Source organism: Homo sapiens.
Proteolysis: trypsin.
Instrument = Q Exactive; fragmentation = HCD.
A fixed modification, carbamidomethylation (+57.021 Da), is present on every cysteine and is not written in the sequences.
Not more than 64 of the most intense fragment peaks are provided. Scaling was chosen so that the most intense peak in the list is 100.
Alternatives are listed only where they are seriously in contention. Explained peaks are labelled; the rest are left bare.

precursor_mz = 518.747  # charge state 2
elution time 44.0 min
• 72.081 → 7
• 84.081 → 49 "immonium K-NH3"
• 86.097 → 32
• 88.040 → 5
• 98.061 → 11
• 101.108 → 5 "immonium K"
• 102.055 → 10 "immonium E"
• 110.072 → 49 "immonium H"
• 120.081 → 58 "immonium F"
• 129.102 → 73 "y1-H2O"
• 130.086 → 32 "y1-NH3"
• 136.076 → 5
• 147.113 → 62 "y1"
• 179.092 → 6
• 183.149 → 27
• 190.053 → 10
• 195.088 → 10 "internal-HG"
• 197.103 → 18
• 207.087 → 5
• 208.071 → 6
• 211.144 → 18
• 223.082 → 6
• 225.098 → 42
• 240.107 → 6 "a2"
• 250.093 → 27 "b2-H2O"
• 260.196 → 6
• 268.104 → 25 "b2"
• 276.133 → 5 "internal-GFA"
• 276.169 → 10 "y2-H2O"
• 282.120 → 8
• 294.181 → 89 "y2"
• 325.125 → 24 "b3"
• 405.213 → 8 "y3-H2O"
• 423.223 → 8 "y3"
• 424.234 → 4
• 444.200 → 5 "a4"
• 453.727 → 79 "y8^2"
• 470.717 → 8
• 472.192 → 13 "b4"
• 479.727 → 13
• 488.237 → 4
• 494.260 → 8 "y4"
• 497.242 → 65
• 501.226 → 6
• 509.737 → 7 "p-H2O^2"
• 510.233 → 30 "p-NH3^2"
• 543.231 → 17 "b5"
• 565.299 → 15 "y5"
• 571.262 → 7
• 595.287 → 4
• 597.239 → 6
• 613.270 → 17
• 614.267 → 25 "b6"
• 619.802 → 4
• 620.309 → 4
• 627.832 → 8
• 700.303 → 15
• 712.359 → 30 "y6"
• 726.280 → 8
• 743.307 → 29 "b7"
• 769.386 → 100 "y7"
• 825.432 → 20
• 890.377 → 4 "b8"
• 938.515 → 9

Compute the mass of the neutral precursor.
1035.479 Da = 2 × (m/z − 1.00728).

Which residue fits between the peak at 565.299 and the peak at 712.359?
The gap is 147.060, which matches phenylalanine (F), residue mass 147.068.

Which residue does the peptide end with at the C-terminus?
The residue is lysine (K).

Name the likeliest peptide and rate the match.
(carb)-SHGFAAEFK
P(correct): 0.90
Could also be: n/a

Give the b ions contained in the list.
b2, b3, b4, b5, b6, b7 and b8.

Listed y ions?
y1, y2, y3, y4, y5, y6, y7 and y8.

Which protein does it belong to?
Double-stranded RNA-specific adenosine deaminase (ADAR, P55265), residues 737 to 745.